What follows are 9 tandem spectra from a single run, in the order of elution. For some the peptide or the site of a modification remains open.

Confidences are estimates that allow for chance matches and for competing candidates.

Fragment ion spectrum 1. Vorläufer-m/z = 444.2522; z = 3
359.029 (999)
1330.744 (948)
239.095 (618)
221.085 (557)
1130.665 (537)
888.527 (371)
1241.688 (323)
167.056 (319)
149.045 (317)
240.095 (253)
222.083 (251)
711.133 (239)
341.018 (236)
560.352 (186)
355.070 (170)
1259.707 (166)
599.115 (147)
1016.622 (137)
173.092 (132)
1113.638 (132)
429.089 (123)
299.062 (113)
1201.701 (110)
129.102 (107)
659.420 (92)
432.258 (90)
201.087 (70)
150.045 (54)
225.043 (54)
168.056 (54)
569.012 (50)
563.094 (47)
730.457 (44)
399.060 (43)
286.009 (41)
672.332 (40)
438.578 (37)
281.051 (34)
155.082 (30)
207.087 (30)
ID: AENKGTAVKKRE, 0.99
Calculated mass: 1329.7365 Da | Precursor error: -1.3 ppm | Protein: Small ribosomal subunit protein uS7 (rpsG, P66607) | Precursor neutral mass: 1329.735 Da | Cleavage: one end was not made by the enzyme | Residues the ladder does not order: G5-T6, K10-E12
Peak labels: 432.258: y3+; 560.352: y4+; 659.420: y5+; 730.457: y6+; 888.527: y8+; 1016.622: y9+; 1130.665: y10+; 1259.707: y11+; 201.087: b2+; 672.332: b7+; 1113.638: y10-NH3+; 1241.688: y11-H2O+; 173.092: a2+; 438.578: precursor-NH3+++; 1330.744: precursor+

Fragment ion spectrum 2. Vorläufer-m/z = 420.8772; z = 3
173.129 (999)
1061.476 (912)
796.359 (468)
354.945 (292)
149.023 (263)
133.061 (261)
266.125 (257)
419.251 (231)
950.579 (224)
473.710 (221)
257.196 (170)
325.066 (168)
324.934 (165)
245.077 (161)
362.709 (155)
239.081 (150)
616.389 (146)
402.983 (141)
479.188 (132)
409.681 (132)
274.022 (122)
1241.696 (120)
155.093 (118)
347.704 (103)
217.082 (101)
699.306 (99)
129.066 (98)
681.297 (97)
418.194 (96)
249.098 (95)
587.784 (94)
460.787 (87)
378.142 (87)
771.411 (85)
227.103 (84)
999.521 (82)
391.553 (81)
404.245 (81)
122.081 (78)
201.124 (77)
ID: DEINKRTAAEN, 0.65
Precursor neutral mass: 1259.610 Da
Peak labels: 133.061: y1+; 245.077: b2+; 999.521: b9+; 771.411: y7-H2O+; 217.082: a2+

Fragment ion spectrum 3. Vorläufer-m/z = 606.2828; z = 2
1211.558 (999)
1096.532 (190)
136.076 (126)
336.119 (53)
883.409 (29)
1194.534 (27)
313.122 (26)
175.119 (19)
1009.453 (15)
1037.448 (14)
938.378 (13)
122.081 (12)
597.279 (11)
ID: DGRGNYSMGVR, 0.90
Calculated mass: 1210.5513 Da | Precursor error: -0.2 ppm | Protein: Large ribosomal subunit protein uL5 (rplE, P62401) | Precursor neutral mass: 1210.551 Da | Cleavage: one end was not made by the enzyme | Residues the ladder does not order: G2-R3, G4-G9
Peak labels: 175.119: y1+; 883.409: y8+; 1096.532: y10+; 938.378: b9+; 1037.448: b10+; 1009.453: a10+; 597.279: precursor-H2O++; 1211.558: precursor+; 136.076: imm. Y

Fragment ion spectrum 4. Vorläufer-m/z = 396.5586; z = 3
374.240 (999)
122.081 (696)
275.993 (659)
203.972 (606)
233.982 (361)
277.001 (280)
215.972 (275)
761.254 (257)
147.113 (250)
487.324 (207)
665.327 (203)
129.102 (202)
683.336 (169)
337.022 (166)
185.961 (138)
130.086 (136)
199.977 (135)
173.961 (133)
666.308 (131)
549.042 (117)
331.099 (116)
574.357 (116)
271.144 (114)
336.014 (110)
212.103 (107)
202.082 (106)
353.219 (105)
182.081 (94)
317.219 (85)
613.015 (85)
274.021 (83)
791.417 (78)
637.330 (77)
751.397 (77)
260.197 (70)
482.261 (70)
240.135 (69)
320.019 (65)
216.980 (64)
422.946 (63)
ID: EKLENSLGGIK, 0.99
Calculated mass: 1186.6558 Da | Precursor error: -1.5 ppm | Protein: Small ribosomal subunit protein uS2 (rpsB, P0A7V2) | Precursor neutral mass: 1186.654 Da | Cleavage: one end was not made by the enzyme | Residues the ladder does not order: E1-N5
Peak labels: 147.113: y1+; 260.197: y2+; 317.219: y3+; 374.240: y4+; 487.324: y5+; 574.357: y6+; 129.102: y1-H2O+; 130.086: y1-NH3+; 240.135: b2-H2O+; 353.219: b3-H2O+; 482.261: b4-H2O+; 683.336: b6-H2O+

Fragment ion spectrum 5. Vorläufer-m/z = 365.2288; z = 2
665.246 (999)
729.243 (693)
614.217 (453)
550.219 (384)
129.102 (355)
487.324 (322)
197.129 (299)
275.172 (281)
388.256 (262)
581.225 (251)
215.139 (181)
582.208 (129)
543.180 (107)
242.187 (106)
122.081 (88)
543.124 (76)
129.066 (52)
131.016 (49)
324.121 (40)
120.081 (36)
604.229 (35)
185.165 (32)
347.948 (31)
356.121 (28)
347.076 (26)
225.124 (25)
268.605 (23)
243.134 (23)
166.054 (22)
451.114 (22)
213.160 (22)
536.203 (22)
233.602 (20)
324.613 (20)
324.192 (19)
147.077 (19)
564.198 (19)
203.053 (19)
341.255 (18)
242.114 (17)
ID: EIVLKGA, 0.99
Calculated mass: 728.4432 Da | Precursor error: -0.3 ppm | Protein: Large ribosomal subunit protein uL6 (rplF, P0AG57) | Precursor neutral mass: 728.443 Da | Cleavage: one end was not made by the enzyme | Residues the ladder does not order: E1-I2, G6-A7
Peak labels: 147.077: y2+; 275.172: y3+; 388.256: y4+; 487.324: y5+; 243.134: b2+; 129.066: y2-H2O+; 225.124: b2-H2O+; 324.192: b3-H2O+; 215.139: a2+; 341.255: int(VLK)

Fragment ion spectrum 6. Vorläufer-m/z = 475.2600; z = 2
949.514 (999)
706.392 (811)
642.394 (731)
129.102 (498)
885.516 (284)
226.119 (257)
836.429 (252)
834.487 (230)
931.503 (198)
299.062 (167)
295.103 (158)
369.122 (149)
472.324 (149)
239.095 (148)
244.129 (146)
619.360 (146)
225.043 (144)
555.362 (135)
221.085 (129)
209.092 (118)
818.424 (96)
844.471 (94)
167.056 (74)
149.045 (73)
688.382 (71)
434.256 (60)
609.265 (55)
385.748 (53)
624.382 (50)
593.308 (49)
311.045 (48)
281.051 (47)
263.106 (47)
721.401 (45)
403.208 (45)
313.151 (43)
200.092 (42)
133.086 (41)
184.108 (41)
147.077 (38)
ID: DKSM(+15.99)ALRL, 0.99
Calculated mass: 948.5063 Da | Precursor error: -0.8 ppm | Protein: Small ribosomal subunit protein uS7 (rpsG, P66607) | Precursor neutral mass: 948.505 Da | Cleavage: one end was not made by the enzyme | Residues the ladder does not order: A5-R7
Peak labels: 472.324: y4+; 619.360: y5+; 706.392: y6+; 834.487: y7+; 244.129: b2+; 818.424: b7+; 555.362: y5-CH4SO+; 642.394: y6-CH4SO+; 688.382: y6-H2O+; 226.119: b2-H2O+; 313.151: b3-H2O+; 949.514: precursor+

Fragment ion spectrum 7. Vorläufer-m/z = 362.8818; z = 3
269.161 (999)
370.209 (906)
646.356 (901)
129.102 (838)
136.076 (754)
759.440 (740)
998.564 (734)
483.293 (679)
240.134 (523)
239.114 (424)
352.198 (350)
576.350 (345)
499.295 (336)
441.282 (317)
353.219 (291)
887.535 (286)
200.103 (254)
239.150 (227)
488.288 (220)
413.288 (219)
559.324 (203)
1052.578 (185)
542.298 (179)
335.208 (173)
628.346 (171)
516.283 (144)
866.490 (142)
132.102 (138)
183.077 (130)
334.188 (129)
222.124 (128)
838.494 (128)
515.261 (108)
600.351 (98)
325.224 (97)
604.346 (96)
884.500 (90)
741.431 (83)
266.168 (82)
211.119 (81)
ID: AQKLYLTHI, 0.99
Calculated mass: 1085.6233 Da | Precursor error: +0.2 ppm | Protein: Dihydrofolate reductase (folA, P0ABQ4) | Precursor neutral mass: 1085.624 Da | Cleavage: one end was not made by the enzyme | Residues the ladder does not order: A1-Q2
Peak labels: 132.102: y1+; 269.161: y2+; 370.209: y3+; 483.293: y4+; 646.356: y5+; 759.440: y6+; 887.535: y7+; 200.103: b2+; 441.282: b4+; 604.346: b5+; 352.198: y3-H2O+; 628.346: y5-H2O+; 741.431: y6-H2O+; 998.564: y8-NH3+; 499.295: y8-H2O++; 183.077: b2-NH3+; 413.288: a4+; 576.350: a5+; 211.119: int(TH-CO); 239.114: int(TH); 515.261: int(YLTH); 136.076: imm. Y

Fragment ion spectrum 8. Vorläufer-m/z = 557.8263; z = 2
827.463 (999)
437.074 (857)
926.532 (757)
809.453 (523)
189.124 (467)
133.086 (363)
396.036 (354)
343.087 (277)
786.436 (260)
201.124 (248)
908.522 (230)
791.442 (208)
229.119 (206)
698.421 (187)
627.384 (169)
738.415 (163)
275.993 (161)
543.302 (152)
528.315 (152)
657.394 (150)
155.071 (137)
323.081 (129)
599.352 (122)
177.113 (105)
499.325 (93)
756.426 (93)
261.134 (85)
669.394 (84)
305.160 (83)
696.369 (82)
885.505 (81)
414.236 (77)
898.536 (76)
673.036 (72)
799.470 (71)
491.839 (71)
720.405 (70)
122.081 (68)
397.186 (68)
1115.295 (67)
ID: EVAKGALSAVVA, 0.90
Calculated mass: 1113.6394 Da | Precursor error: -1.2 ppm | Protein: Large ribosomal subunit protein uL10 (rplJ, P0A7J5) | Precursor neutral mass: 1113.638 Da | Cleavage: one end was not made by the enzyme | Residues the ladder does not order: E1-V2, A3-L7, V11-A12
Peak labels: 189.124: y2+; 229.119: b2+; 669.394: b7+; 756.426: b8+; 827.463: b9+; 414.236: b9++; 926.532: b10+; 738.415: b8-H2O+; 809.453: b9-H2O+; 908.522: b10-H2O+; 201.124: a2+; 799.470: a9+; 898.536: a10+

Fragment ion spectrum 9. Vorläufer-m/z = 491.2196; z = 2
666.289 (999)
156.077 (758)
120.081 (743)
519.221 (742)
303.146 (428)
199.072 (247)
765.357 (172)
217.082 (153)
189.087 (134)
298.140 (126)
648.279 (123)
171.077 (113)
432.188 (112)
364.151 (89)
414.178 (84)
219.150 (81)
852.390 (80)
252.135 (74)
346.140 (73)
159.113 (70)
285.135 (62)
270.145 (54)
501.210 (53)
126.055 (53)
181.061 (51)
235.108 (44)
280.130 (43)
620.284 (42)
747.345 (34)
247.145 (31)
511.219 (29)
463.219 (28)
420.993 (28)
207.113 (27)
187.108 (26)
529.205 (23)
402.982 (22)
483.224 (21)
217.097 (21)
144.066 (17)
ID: ESVFSEFH, 0.99
Calculated mass: 980.4240 Da | Precursor error: +0.7 ppm | Protein: Dihydrofolate reductase (folA, P0ABQ4) | Precursor neutral mass: 980.425 Da | Cleavage: one end was not made by the enzyme | Residues the ladder does not order: none
Peak labels: 156.077: y1+; 303.146: y2+; 432.188: y3+; 519.221: y4+; 666.289: y5+; 765.357: y6+; 852.390: y7+; 217.082: b2+; 463.219: b4+; 285.135: y2-H2O+; 414.178: y3-H2O+; 501.210: y4-H2O+; 648.279: y5-H2O+; 747.345: y6-H2O+; 199.072: b2-H2O+; 298.140: b3-H2O+; 189.087: a2+; 159.113: int(SV-CO); 187.108: int(SV); 207.113: int(FS-CO); 217.097: int(FS-H2O); 219.150: int(VF-CO); 235.108: int(FS); 247.145: int(VF); 346.140: int(FSE-H2O); 364.151: int(FSE); 511.219: int(FSEF); 120.081: imm. F

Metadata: The biological material was derived from Escherichia coli. SDS-PAGE gel bands of DHFR washed, in-gel digested with Asp-N, peptides extracted; nanoLC (C18 HSS T3) coupled to Orbitrap Exploris 480, positive mode DDA with inclusion list, HCD fragmentation. The proteins had been digested by Asp-N. The peptides were measured on Orbitrap Exploris 480.